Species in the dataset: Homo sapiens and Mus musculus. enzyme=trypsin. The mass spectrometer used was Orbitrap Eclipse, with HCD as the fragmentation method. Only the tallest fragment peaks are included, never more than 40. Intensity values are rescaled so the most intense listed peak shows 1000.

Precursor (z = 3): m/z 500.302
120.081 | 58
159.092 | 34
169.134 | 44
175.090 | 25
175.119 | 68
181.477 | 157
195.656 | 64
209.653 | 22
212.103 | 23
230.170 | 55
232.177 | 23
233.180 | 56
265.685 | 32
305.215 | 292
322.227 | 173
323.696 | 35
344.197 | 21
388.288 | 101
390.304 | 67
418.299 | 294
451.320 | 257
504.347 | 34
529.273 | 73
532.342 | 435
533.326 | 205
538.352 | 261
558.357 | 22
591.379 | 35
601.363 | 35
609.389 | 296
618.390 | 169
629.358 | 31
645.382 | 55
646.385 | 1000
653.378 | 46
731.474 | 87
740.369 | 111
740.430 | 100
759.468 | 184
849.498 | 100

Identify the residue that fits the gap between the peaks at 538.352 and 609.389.
Measured gap 71.037 versus residue mass 71.037: a match to alanine (A).

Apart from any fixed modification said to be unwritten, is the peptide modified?
Yes, it is modified: a TMTpro tag on the N-terminus and a TMTpro tag on K8.

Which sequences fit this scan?
(+304.21)-LNNLMASK(+304.21) - 0.99

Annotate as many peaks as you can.
- y1, 451.32
- y2, 538.35
- y3, 609.39
- y4, 740.43
- b1, 418.30
- b2, 532.34
- b3, 646.39
- b4, 759.47
- y3-H2O, 591.38
- b3-NH3, 629.36
- a1, 390.30
- a2, 504.35
- a3, 618.39
- a4, 731.47
- intact tag, 305.22

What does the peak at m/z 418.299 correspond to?
The peak at m/z 418.299 is assigned to b1, which represents the first residue (L), charge 1+.